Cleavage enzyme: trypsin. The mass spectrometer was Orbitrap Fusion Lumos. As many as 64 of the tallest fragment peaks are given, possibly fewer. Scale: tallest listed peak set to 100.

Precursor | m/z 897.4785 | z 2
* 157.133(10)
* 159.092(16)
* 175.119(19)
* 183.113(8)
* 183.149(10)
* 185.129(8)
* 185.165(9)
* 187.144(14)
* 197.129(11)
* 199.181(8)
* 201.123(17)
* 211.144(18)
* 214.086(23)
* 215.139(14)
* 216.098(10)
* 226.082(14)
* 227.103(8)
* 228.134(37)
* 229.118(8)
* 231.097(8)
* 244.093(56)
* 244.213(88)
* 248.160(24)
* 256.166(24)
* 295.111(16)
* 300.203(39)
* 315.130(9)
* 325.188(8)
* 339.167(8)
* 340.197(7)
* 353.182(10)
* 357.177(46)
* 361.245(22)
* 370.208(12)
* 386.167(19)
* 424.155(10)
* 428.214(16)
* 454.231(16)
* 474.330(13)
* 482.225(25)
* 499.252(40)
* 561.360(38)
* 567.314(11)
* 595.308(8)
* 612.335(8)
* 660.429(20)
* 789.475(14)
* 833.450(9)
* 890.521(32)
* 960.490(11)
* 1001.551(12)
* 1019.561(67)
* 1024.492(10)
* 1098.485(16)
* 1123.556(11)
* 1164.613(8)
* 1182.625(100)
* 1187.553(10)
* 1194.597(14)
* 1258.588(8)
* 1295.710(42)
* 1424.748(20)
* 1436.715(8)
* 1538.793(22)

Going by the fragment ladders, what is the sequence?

The precursor at m/z 897.4785 with charge 2+ has a neutral mass of 1792.942 Da.

In the y series, reading runs from the C-terminus and begins at water plus a proton (19.018):
y2 248.160: +229.142 = maybe K + T; order not shown
y3 361.245: +113.085 = L/I
y4 474.330: +113.085 = L/I
y5 561.360: +87.030 = S
y6 660.429: +99.069 = V
y7 789.475: +129.046 = E
y8 890.521: +101.046 = T
y9 1019.561: +129.040 = E
y10 1182.625: +163.064 = Y
y11 1295.710: +113.085 = L/I
y12 1424.748: +129.038 = E
y13 1538.793: +114.045 = N
Remainder from the last y ion to MH+: 255.16 = maybe R + V; order not shown

The b-ion series, read from the N-terminus, with a start of 1.007 (one proton):
b ion 256.166: +255.159 = maybe R + V; order not shown
b ion 370.208: +114.042 = N
b ion 499.252: +129.044 = E
b ion 612.335: +113.083 = L/I

That gives <255.159>NELYETEVSLL<229.142>; these steps do not settle the rest. L stands for leucine or isoleucine, which have the same mass.

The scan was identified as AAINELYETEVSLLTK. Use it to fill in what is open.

255.159: AAI, 255.158 by calculation
229.142: TK, 229.143 by calculation
Peptide mass: 1792.946 Da (calculated).

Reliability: very high
Peak identities:
157.133	int. AI-CO
183.113	int. SL-H2O
185.129	int. AI
187.144	int. LT-CO
197.129	int. LT-H2O
201.123	int. SL
215.139	int. LT
216.098	int. NE-CO
226.082	int. NE-H2O
228.134	int. IN
229.118	int. EV
231.097	int. ET
244.093	int. NE
248.160	y2
256.166	b3
339.167	int. INE-H2O
353.182	b4-NH3
357.177	int. INE
361.245	y3
370.208	b4
428.214	int. AINE
474.330	y4
482.225	b5-NH3
499.252	b5
561.360	y5
595.308	b6-NH3
612.335	b6
660.429	y6
789.475	y7
890.521	y8
1001.551	y9-H2O
1019.561	y9
1164.613	y10-H2O
1182.625	y10
1295.710	y11
1424.748	y12
1538.793	y13